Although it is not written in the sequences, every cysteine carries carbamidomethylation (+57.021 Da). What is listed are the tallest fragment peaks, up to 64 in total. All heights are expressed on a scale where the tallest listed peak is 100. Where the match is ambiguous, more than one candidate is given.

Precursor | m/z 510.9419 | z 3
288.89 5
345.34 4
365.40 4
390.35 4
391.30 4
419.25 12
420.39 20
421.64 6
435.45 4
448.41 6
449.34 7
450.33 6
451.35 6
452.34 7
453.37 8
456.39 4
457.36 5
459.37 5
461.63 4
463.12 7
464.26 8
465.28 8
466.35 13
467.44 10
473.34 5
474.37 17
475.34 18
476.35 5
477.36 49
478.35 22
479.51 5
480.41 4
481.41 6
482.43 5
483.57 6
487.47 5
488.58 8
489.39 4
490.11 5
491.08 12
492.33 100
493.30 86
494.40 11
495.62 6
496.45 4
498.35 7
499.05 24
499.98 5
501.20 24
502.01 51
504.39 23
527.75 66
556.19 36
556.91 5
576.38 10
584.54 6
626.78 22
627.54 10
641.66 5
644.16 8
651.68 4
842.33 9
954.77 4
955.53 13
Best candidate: ASDINEVILVGGSTR [fairly confident, 90%]
Modifications: none; Chemical formula: C64H111N19O24; Monoisotopic mass: 1529.8049 Da; Precursor error: -0.7 ppm; Bond coverage: 6 of 14; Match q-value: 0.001; From protein: Chaperone protein DnaK (dnaK, P0C922); Location: 326-340; Species: Borreliella burgdorferi
Fragment assignments: 420.39 (y4), 451.35 (y9++), 477.36 (y5), 501.20 (b5), 527.75 (b10++), 556.19 (b11++), 576.38 (y6), 842.33 (b8), 955.53 (b9)

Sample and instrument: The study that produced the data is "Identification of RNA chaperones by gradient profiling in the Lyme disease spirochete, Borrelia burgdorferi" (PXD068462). The origin of the sample is Borreliella burgdorferi. Experimental condition: run type: fraction series; strain: B31-5A4; material: cell lysate; medium: BSK-II medium; extract: glycerol gradient 10-40% fraction; fraction: fraction 1. Digest: trypsin. Acquired on LTQ Orbitrap Velos with CID. Low-resolution MS/MS; allow 0.5 m/z on fragment masses.